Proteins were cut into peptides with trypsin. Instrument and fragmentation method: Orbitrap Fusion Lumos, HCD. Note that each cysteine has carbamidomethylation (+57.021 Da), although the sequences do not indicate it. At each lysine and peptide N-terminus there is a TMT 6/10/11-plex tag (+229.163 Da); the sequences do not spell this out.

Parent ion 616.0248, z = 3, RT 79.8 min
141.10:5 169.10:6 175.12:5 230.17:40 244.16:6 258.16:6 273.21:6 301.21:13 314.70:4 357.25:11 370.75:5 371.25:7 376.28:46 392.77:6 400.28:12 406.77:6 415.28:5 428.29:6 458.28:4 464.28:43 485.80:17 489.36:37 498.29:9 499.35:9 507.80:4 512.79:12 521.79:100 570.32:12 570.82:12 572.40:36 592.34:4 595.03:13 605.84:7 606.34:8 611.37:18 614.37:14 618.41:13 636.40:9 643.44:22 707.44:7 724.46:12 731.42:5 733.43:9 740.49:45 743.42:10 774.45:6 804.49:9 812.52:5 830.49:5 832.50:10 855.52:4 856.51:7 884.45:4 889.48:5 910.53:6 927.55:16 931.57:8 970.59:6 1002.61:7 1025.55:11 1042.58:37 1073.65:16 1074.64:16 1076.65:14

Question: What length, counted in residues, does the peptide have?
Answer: 12 amino acid residues.

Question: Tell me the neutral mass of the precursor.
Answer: The expression (m/z − 1.00728) × 3 evaluates to 1845.053 Da.

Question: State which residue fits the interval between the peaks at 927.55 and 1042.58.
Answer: The match is aspartate (D): gap 115.03, residue mass 115.03.

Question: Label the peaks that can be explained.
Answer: y1 376.28; y2 489.36; y3 636.40; y4 707.44; y5 804.49; b2++ 258.16; b3++ 314.70; b4++ 371.25; b5 812.52; b5++ 406.77; b6 927.55; b6++ 464.28; b7 1042.58; b7++ 521.79; b8++ 570.32; b9++ 605.84; y3-CH4SO 572.40; y4-CH4SO 643.44; y5-CH4SO 740.49; y6-CH4SO 855.52; b2-NH3 498.29; b3-NH3 611.37; b4-NH3 724.46; b6-NH3 910.53; b7-NH3 1025.55; b7-H2O++ 512.79; internal PA-CO 141.10; internal PA 169.10; whole tag 230.17; b8++ isotope 570.82; b9++ isotope 606.34

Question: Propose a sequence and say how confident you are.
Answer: RELLADDPAM(ox)LK, confident, 99%

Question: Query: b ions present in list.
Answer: b2, b3, b4, b5, b6, b7, b8 and b9.

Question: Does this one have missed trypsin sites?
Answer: 1 missed: after R1.